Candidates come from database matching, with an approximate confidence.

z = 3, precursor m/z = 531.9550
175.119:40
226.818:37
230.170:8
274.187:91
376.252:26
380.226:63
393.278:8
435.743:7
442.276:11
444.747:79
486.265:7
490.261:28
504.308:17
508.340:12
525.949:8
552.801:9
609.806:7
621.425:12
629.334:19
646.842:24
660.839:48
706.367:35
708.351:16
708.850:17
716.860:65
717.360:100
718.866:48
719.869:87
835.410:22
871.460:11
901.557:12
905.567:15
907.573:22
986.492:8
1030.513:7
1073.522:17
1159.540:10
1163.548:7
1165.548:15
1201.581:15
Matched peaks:
| m/z | ion |
|---|---|
| 175.119 | y1 |
| 274.187 | y2 |
| 376.252 | b1 |
| 380.226 | y6 2+ |
| 435.743 | y7-H2O 2+ |
| 444.747 | y7 2+ |
| 486.265 | ELRS internal |
| 490.261 | y4 |
| 504.308 | b2 |
| 525.949 | precursor-H2O 3+ |
| 552.801 | b7 2+ |
| 609.806 | y10 2+ |
| 629.334 | y5-NH3 |
| 660.839 | b9 2+ |
| 706.367 | b4 |
| 835.410 | b5 |
| 871.460 | y7-NH3 |
| 986.492 | y8-NH3 |
| 1073.522 | y9-NH3 |
| 1201.581 | y10-NH3 |
Proposed peptides:
1) [+304.2071]-AQSDELRSEVR (99%)
Modifications: a TMTpro tag on the N-terminus | Formula: C59[13C]7H113N19[15N]2O24 | Error: -0.7 ppm | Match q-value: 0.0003 | Protein match: Lipoprotein (Bd1443, Q6MN20) | Protein positions: 63-73 | Species: Bdellovibrio bacteriovorus | Observed mass: 1592.843 Da | Stretches of unproven order: S3-D4, L6-R7, S8-E9

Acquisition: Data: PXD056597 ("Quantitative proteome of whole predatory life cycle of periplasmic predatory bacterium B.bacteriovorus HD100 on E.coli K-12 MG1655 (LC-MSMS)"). Sampled organism(s): Bdellovibrio bacteriovorus HD100. Sample conditions: strain: HD100 and K-12 MG1655; material: cell pellet; genotype: wild type; medium: Ca/HEPES buffer. The peptides come from proteins digested with trypsin. Run on Orbitrap Fusion Lumos.